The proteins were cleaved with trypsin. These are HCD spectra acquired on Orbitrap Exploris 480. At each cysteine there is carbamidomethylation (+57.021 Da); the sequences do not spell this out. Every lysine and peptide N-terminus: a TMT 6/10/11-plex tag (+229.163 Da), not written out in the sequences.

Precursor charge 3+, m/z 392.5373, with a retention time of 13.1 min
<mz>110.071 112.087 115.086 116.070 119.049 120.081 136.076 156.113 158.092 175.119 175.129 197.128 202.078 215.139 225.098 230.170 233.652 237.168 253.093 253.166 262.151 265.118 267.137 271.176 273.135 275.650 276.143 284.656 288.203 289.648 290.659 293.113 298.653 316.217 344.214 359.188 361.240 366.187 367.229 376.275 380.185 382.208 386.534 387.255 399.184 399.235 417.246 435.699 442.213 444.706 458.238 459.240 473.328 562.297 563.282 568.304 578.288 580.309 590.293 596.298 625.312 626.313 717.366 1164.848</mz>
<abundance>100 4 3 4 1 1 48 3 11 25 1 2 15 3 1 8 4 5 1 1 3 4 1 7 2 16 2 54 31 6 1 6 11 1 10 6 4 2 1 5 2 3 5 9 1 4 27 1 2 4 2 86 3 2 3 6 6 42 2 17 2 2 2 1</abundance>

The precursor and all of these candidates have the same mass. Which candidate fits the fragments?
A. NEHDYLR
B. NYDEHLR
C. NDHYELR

Selected: C, NDHYELR.

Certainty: secure
Identified fragments: 110.071 [Imm-H]; 112.087 [Imm-R-NH3]; 136.076 [Imm-Y]; 158.092 [y1-NH3]; 175.119 [y1]; 225.098 [DH-CO internal]; 230.170 [tag ion]; 253.093 [DH internal]; 265.118 [YE-CO internal]; 271.176 [y2-NH3]; 288.203 [y2]; 289.648 [b3-H2O 2+]; 290.659 [y4 2+]; 293.113 [YE internal]; 298.653 [b3 2+]; 316.217 [a1]; 344.214 [b1]; 359.188 [y5 2+]; 380.185 [b4 2+]; 386.534 [prec-H2O 3+]; 399.235 [y3-H2O]; 417.246 [y3]; 435.699 [b5-H2O 2+]; 442.213 [b2-NH3]; 444.706 [b5 2+]; 459.240 [b2]; 562.297 [y4-H2O]; 563.282 [y4-NH3]; 568.304 [a3]; 578.288 [b3-H2O]; 580.309 [y4]; 596.298 [b3]; 717.366 [y5]